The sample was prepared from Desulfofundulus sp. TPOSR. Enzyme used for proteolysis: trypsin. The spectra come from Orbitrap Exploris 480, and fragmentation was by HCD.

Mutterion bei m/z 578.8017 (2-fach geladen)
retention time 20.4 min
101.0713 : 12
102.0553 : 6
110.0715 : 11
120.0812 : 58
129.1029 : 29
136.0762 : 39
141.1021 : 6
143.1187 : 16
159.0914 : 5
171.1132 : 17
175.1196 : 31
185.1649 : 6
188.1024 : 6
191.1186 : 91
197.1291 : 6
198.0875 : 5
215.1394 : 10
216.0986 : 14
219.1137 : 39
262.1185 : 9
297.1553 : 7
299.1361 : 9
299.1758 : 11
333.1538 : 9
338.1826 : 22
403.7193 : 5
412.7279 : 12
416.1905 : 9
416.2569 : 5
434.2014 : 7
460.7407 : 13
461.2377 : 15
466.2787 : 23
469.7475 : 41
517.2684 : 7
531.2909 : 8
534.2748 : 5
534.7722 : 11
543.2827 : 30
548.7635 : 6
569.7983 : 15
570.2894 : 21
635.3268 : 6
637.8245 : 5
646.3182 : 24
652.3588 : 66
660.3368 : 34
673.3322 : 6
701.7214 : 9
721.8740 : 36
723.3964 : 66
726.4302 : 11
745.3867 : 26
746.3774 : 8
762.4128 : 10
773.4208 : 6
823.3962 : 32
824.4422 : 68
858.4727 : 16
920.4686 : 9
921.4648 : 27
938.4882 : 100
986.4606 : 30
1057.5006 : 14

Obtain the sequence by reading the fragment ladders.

The precursor ion at m/z 578.8017 carries charge 2+, so its neutral mass is 1155.589 Da.

For the y series, read from the C-terminus and start from water plus a proton (19.018):
y1 175.1196: +156.1018 = R
y2 338.1826: +163.0630 = Y
y3 466.2787: +128.0961 = K
y4 652.3588: +186.0801 = W
y5 723.3964: +71.0376 = A
y6 824.4422: +101.0458 = T
y7 938.4882: +114.0460 = N
Last y ion to whole peptide (MH+): 218.11 = possibly A + F

The b series is read from the N-terminus and starts from a proton (1.007):
b2 219.1137: +218.1064 = possibly A + F
b3 333.1538: +114.0401 = N
b4 434.2014: +101.0476 = T

Putting the steps together: (218.1064 Da)NTAWKYR. This is not a full sequence.

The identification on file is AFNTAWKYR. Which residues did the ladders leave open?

AF accounts for the 218.1064 gap (calc. 218.106).
Total: 1155.583 Da calculated, 1155.589 Da from the precursor.

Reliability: 0.99
Peak labels: y7 938.4882, a2 191.1186, y6 824.4422, y4 652.3588, y5 723.3964, imm(F) 120.0812, y7++ 469.7475, imm(Y) 136.0762, b2 219.1137, y1 175.1196, y8++ 543.2827, y7-NH3 921.4648, y3 466.2787, y2 338.1826, parent-NH3++ 570.2894, y7-NH3++ 461.2377, parent-H2O++ 569.7983, int(NT) 216.0986, y7-H2O++ 460.7407, y6++ 412.7279, y8-NH3++ 534.7722, int(FN) 262.1185, b3 333.1538, b4-H2O 416.1905, y7-H2O 920.4686, b4 434.2014, int(NT-CO) 188.1024, y4-NH3 635.3268, imm(W) 159.0914, int(NT-H2O) 198.0875, y6-H2O++ 403.7193, y8-H2O++ 534.2748